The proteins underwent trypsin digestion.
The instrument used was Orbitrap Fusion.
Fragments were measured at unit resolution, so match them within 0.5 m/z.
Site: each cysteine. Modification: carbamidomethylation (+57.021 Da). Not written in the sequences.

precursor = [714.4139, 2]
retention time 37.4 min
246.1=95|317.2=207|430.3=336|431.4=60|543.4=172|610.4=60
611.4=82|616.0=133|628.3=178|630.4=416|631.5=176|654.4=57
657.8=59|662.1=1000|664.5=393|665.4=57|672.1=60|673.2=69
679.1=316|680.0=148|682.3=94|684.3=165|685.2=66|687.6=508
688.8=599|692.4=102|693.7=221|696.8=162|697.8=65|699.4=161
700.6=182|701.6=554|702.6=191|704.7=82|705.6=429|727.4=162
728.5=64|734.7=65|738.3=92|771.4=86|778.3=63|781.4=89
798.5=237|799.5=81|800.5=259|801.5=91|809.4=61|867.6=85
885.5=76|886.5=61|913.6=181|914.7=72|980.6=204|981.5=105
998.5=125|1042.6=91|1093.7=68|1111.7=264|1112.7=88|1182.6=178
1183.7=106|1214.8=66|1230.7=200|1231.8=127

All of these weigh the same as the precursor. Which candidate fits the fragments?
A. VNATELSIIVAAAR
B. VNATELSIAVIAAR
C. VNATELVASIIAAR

Chosen: C (VNATELVASIIAAR).

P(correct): 0.99
Identified fragments:
246.1,y2+
317.2,y3+
430.3,y4+
543.4,y5+
630.4,y6+
701.6,y7+
800.5,y8+
913.6,y9+
1042.6,y10+
1214.8,y12+
628.3,b6+
727.4,b7+
798.5,b8+
885.5,b9+
998.5,b10+
1111.7,b11+
1182.6,b12+
610.4,b6-H2O+
611.4,b6-NH3+
781.4,b8-NH3+
867.6,b9-H2O+
980.6,b10-H2O+
1093.7,b11-H2O+
699.4,a7+
705.6,parent-H2O++
431.4,y4+ M+1
631.5,y6+ M+1
702.6,y7+ M+1
728.5,b7+ M+1
799.5,b8+ M+1
801.5,y8+ M+1
914.7,y9+ M+1
981.5,b10-H2O+ M+1
1112.7,b11+ M+1
1183.7,b12+ M+1